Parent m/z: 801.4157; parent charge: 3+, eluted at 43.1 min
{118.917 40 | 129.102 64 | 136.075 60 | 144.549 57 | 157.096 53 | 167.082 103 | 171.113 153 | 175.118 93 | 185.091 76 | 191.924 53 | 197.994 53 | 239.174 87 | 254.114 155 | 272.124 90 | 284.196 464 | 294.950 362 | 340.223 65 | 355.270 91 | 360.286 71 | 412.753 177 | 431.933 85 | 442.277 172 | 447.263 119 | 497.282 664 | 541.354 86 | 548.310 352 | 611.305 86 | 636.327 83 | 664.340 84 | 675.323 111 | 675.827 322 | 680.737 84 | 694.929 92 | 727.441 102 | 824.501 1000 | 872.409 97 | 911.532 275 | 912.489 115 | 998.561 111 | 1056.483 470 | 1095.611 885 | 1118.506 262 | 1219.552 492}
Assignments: 175.118 y1 +R; 442.277 y4 +PVA; 727.441 y7 +SVV; 824.501 y8 +P; 412.753 y8 2+; 911.532 y9 +S; 998.561 y10 +S; 1095.611 y11 +P; 548.310 y11 2+; 447.263 y9-H2O 2+; 1118.506 b12-H2O; 157.096 internal PS-CO; 167.082 internal PS-H2O; 171.113 internal VA; 185.091 internal PS; 254.114 internal PSS-H2O; 272.124 internal PSS
Candidates:
  LSEGEGNGPPPTVAPSSPSVVPVAR at M+1	0.85
Intensity explained: 49%; Measured neutral mass: 2401.225 Da (M+1 peak); Order not fixed by the main ion series: L1-A14, S19-V21, P22-A24

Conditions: In terms of species, the sample is from Homo sapiens. Proteins were digested with trypsin. For these spectra the fragmentation method was HCD.